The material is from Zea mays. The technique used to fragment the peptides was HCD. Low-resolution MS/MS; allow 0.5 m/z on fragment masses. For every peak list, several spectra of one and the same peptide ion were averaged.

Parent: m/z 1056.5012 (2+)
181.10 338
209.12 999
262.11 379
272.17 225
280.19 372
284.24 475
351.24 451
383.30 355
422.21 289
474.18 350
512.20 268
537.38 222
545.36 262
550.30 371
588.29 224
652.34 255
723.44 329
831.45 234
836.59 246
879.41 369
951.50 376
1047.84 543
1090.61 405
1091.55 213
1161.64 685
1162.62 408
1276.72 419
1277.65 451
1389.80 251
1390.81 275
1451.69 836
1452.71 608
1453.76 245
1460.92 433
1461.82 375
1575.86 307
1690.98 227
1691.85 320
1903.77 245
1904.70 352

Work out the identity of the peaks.
y2 +PR 272.17, y6 588.29, y9 +TAA 831.45, y12 +STA 1090.61, y13 +A 1161.64, y14 +D 1276.72, y15 +L 1389.80, y16 +A 1460.92, y17 +D 1575.86, y18 +D 1690.98, y21 +AAA 1903.77, b2 +HA 209.12, b3 +A 280.19, b4 +A 351.24, b5 +A 422.21, b6 +D 537.38, b7 +D 652.34, b8 +A 723.44, b9 +L 836.59, b10 +D 951.50, b11++ +A 512.20, b16 1453.76, b3-H2O 262.11, a2 181.10, p-H2O++ 1047.84, y13 iso1 1162.62, y16 iso1 1461.82, y21 iso1 1904.70

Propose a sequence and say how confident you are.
{"HAAAADDALDASTATAASSAAPR": "99%"}

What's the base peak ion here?
m/z 209.12 is labelled b2, which refers to the first 2 residues (HA), charge 1+.

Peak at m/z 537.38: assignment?
The peak at m/z 537.38 is b6: the first 6 residues (HAAAAD), charge 1+.

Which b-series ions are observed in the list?
b2, b3, b4, b5, b6, b7, b8, b9, b10, b11 and b16.